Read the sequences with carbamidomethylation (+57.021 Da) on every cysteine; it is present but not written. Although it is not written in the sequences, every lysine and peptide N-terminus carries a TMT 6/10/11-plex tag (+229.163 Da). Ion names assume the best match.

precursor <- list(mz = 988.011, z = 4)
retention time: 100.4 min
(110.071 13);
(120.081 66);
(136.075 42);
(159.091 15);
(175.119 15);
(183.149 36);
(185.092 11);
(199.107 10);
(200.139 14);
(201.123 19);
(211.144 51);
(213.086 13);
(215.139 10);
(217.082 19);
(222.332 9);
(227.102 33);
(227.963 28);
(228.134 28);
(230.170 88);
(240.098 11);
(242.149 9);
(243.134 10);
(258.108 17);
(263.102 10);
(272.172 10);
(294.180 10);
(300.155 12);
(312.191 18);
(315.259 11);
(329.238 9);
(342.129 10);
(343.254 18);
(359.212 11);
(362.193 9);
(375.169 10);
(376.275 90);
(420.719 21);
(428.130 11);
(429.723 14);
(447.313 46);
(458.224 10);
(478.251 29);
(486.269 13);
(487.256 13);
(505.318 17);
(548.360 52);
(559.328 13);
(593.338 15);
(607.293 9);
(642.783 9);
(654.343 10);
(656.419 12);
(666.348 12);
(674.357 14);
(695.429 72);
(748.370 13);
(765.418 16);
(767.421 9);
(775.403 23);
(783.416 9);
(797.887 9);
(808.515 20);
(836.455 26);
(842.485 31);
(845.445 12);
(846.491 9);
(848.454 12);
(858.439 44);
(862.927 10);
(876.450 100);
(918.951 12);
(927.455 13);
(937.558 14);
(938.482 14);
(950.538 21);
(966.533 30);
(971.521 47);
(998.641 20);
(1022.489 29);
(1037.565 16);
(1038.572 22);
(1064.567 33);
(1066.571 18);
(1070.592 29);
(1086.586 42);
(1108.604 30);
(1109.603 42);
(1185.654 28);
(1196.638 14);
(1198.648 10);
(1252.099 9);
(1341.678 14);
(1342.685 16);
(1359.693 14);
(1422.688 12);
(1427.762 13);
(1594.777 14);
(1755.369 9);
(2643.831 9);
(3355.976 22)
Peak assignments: 376.275 is y1; 447.313 is y2; 548.360 is y3; 695.429 is y4; 808.515 is y5; 937.558 is y6; 1109.603 is y8; 1196.638 is y9; 1359.693 is y10; 359.212 is b1; 559.328 is b3; 674.357 is b4; 775.403 is b5; 876.450 is b6; 1086.586 is b8; 1185.654 is b9; 1341.678 is y10-H2O; 858.439 is b6-H2O; 848.454 is a6; 294.180 is internal TPL-H2O; 300.155 is internal TTP; 312.191 is internal TPL; 375.169 is internal LTC; 458.224 is internal SEQL; 654.343 is internal PLVSEQ; 748.370 is internal PLTCLY; 120.081 is imm. F; 136.075 is imm. Y; 230.170 is intact tag; 1342.685 is y10-H2O M+1
ID: EISDTTPLVSEQLPLTCLYAEYSGDEIFTAK [high]
Chemical formula: C171[13C]8H280N36[15N]2O59S | Monoisotopic mass: 3948.0008 Da | Share of listed intensity explained: 45% | Bonds covered: 16 of 30 | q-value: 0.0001 | Protein: Ubiquitin thioesterase otubain-like (CG4968, Q9VL00) | Organism: Drosophila melanogaster | Measured neutral mass: 3948.015 Da

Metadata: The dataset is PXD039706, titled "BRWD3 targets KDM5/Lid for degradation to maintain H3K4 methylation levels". Organism: Drosophila melanogaster. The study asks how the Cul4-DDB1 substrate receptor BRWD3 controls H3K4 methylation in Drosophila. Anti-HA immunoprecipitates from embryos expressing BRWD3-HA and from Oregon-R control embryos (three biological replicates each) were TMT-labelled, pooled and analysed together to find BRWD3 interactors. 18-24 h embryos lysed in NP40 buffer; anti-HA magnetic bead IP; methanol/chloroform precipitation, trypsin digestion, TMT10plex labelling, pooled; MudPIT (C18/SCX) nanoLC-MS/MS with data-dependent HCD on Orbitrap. Sample details: material: embryos; time: 18-24 h after egg laying; extract: anti-HA immunoprecipitation; mixed conditions: BRWD3-HA IP and Oregon-R control IP, 3 replicates each. The protease used was trypsin. Acquisition: HCD on Orbitrap Fusion.